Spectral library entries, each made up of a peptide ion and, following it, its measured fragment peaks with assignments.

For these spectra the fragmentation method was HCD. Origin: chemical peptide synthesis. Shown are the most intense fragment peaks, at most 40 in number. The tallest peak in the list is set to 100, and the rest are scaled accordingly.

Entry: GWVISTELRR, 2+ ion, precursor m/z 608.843
112.087/5% imm. R-NH3
129.102/3%
130.065/4%
132.081/8%
175.119/37% y_1
185.165/5%
187.087/3%
216.113/19% a_2
226.119/7%
244.108/100% b_2
298.156/4%
343.177/46% b_3
381.217/5% y_6++
427.277/3% y_3-NH3
437.759/18% y_7++
444.305/11% y_3
456.260/3% b_4
487.294/24% y_8++
556.323/3% y_4-NH3
573.352/3% y_4
580.332/7% y_9++
586.832/8%
587.323/9%
591.330/5%
593.836/3%
599.840/23% precursor-H2O++
605.325/4%
657.371/7% y_5-NH3
674.396/6% y_5
700.397/5%
718.408/4%
744.401/28% y_6-NH3
761.427/22% y_6
814.484/3%
857.485/23% y_7-NH3
874.512/16% y_7
956.554/11% y_8-NH3
973.577/6% y_8
1042.567/12% b_9
1060.578/9%
Conf.: 0.99

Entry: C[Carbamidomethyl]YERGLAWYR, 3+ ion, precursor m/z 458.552
129.102/36%
132.081/11%
133.043/16% a_1
136.076/14% imm. Y
147.113/11%
159.092/15% imm. W
175.119/27% y_1
187.086/9%
216.113/21%
244.108/39%
254.122/11% y_3-NH3++
279.080/10%
296.106/31% a_2
338.182/29% y_2
376.182/42%
410.710/9%
429.740/9%
430.253/18%
450.254/10%
452.548/37% precursor-H2O+++
452.881/41% precursor-NH3+++
461.257/20% y_7++
507.305/10%
515.809/69%
524.262/54% y_3
525.777/100% y_8++
556.344/9%
556.836/12%
565.344/86%
573.268/15%
595.298/51% y_4
607.309/86% y_9++
629.815/12%
649.237/22% b_5-NH3
666.265/11% b_5
674.346/10%
761.421/14%
779.345/11% b_6
820.408/9%
850.392/9% b_7
Conf.: 0.99

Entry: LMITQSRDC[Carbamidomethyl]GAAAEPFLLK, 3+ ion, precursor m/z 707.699
120.081/15% imm. F
129.102/15% y_1-H2O
136.076/8%
147.113/7% y_1
159.076/11%
169.133/20%
187.072/10%
201.123/7%
217.137/33% a_2
245.131/33% b_2
315.129/6%
363.202/7%
608.309/7%
617.401/11% y_5
639.630/20%
645.635/8%
659.672/18%
681.842/13%
698.859/8%
701.358/13%
701.662/7%
701.984/7%
709.871/9%
746.364/10%
767.887/20% y_14++
781.883/14%
817.479/7% y_7
823.405/9% y_15-NH3++
831.917/22% y_15++
839.395/21%
882.440/87% y_16++
888.516/8% y_8
895.416/7%
903.919/23%
938.476/7%
938.982/100% y_17++
959.435/14%
967.947/15%
1004.505/22% y_18++
1051.486/7%
Conf.: 0.99

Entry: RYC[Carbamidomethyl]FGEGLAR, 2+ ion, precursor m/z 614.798
112.087/4% imm. R-NH3
115.087/2%
129.102/10%
147.113/3%
157.109/5% y_1-H2O
158.092/6% y_1-NH3
175.119/26% y_1
229.130/7% y_2-NH3
233.129/2%
275.150/5%
303.147/2% b_2-NH3
416.262/14% y_4
435.682/3% b_7++
471.293/2%
480.200/2% b_3
569.292/7%
585.273/5%
593.788/3%
597.277/2%
602.330/4% y_6
605.794/10% precursor-H2O++
606.285/100% precursor-NH3++
627.271/3% b_4
684.292/2% b_5
749.395/5% y_7
785.339/3% a_6
796.301/2% b_6-NH3
813.335/11% b_6
853.336/4% b_7-NH3
870.357/13% b_7
909.425/7% y_8
955.445/6% a_8
956.463/2%
966.419/2% b_8-NH3
983.440/10% b_8
986.524/2%
1026.481/9% a_9
1054.478/12% b_9
1072.489/15% y_9
1169.542/5%
Conf.: 0.99

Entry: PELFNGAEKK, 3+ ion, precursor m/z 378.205
120.081/91% imm. F
129.066/7% int. GA
129.102/82% y_1-H2O
129.594/7% y_2-NH3++
130.086/16% y_1-NH3
147.113/22% y_1
197.129/13%
199.108/41% a_2
215.139/35% int. EL-CO
225.123/5% int. EL-H2O
227.103/100% b_2
230.134/8%
233.165/13%
238.148/7% y_4++
240.134/38%
243.134/8% int. EL
257.197/7% y_2-H2O
258.145/8% y_5-NH3++
266.658/7% y_5++
275.208/34% y_2
293.156/7%
306.654/7%
307.151/7%
322.193/13%
340.187/83% b_3
345.155/11%
373.150/5%
374.171/5%
386.241/25% y_3-H2O
388.701/8% y_7-NH3++
404.254/15% y_3
459.260/17% a_4
475.287/14% y_4
487.254/20% b_4
532.309/39% y_5
611.318/5%
629.326/19% y_6-NH3
646.352/15% y_6
776.394/19% y_7-NH3
793.422/11% y_7
Conf.: 0.99

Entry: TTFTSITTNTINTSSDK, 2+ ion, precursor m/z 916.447
120.081/12% imm. F
147.113/6% y_1
147.418/7%
147.423/8%
147.429/6%
203.102/11% b_2
249.124/8% int. TF
318.145/7%
332.160/19% b_3-H2O
349.171/7% y_3
350.171/7% b_3
436.204/8% y_4
451.217/11% b_4
502.231/14%
520.238/22% b_5-H2O
537.251/9% y_5
597.303/8%
615.313/18%
633.323/16% b_6-H2O
652.277/11%
765.362/8%
806.894/6% y_15-NH3++
815.896/7%
876.924/7%
898.935/16%
907.442/7% precursor-H2O++
907.937/32% precursor-NH3++
912.432/9%
980.450/28%
1068.520/6% b_10
1081.497/33%
1164.544/7% y_11-NH3
1181.556/21% y_11
1182.549/100%
1295.634/30% b_12
1382.667/39%
1483.713/17% b_14
1535.756/6%
1630.790/7%
1711.130/6%
Conf.: 0.99